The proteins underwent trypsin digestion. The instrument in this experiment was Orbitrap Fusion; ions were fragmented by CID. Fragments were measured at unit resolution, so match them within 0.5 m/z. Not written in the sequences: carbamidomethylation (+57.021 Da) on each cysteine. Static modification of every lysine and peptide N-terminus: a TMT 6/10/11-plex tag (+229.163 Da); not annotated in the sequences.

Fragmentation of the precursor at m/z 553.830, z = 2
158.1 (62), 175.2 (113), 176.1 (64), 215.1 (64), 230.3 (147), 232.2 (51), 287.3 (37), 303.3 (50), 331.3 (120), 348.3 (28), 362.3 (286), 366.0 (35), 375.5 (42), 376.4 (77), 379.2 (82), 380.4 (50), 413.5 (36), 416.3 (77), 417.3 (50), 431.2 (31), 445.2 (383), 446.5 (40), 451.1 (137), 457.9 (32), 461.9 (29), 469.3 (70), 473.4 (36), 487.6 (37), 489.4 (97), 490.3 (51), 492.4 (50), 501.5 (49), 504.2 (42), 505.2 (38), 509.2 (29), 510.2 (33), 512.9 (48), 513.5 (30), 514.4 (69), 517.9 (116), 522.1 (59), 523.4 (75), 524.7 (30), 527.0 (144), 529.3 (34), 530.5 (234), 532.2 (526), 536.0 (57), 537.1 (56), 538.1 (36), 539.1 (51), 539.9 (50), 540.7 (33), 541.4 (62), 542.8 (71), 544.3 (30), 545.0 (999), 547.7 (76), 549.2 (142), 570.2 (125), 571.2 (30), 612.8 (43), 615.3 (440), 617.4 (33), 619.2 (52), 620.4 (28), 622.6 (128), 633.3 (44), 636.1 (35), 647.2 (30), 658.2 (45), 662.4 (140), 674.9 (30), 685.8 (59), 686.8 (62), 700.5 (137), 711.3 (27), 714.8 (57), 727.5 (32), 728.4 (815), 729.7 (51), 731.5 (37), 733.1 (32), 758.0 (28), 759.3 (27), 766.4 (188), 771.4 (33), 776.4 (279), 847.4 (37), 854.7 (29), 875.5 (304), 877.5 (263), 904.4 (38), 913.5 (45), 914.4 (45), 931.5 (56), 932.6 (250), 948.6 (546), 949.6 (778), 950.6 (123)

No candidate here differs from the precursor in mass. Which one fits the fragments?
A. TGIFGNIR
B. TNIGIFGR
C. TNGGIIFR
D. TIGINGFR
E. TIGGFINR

B = TNIGIFGR.

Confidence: 0.99
Fragment ions:
158.1	y1-NH3
175.2	y1
215.1	y2-NH3
232.2	y2
331.3	b1
362.3	y3-NH3
379.2	y3
445.2	b2
530.5	a3
545.0	p-H2O++
549.2	y5
615.3	b4
662.4	y6
700.5	a5
728.4	b5
776.4	y7
875.5	b6
932.6	b7